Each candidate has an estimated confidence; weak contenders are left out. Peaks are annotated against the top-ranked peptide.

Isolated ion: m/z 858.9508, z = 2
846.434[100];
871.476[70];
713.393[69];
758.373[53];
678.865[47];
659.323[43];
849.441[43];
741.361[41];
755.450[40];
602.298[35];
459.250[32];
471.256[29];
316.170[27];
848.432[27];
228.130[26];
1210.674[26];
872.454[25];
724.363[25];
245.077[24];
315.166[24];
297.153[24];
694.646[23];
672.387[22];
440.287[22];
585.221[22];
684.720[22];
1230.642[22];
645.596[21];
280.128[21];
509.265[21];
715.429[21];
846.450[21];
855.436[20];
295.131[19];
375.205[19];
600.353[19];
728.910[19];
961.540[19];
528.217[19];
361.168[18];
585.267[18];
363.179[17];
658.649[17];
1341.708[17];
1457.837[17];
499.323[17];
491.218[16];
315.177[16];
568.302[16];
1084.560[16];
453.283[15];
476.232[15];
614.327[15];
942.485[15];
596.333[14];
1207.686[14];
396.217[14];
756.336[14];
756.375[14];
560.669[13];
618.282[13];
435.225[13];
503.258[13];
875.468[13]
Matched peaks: 361.168 is y3 +VQD; 846.434 is y7; 315.166 is b3 +SNL; 471.256 is b5 +VG; 602.298 is b6 +M; 659.323 is b7 +G; 758.373 is b8 +V; 871.476 is b9 +L; 245.077 is y2-NH3; 491.218 is y4-NH3; 618.282 is y5-H2O; 942.485 is y8-NH3; 297.153 is b3-H2O; 396.217 is b4-H2O; 585.267 is b6-NH3; 741.361 is b8-NH3; 375.205 is QFV internal; 503.258 is QFVQ internal; 713.393 is PLQFVQ internal
Possible peptides:
- SNLVGMGVLPLQFVQD - 0.90
Mods: none; Monoisotopic mass: 1715.8916 Da; Precursor mass error: -2.7 ppm; Intensity explained: 40%; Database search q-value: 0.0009; Protein: Aconitate hydratase (acnA, A0A0H3CE29); Taxon: Caulobacter vibrioides; Precursor neutral mass: 1715.887 Da; Specificity: one end was not made by the enzyme; Residues the ladder does not order: S1-L3, V4-G5, P10-F13, V14-D16

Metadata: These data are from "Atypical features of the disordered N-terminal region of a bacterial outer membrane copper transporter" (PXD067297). Sample organism: Caulobacter vibrioides NA1000. The sample: strain: NA1000; medium: PYE. Protein cleavage by trypsin. Instrument used: timsTOF Pro.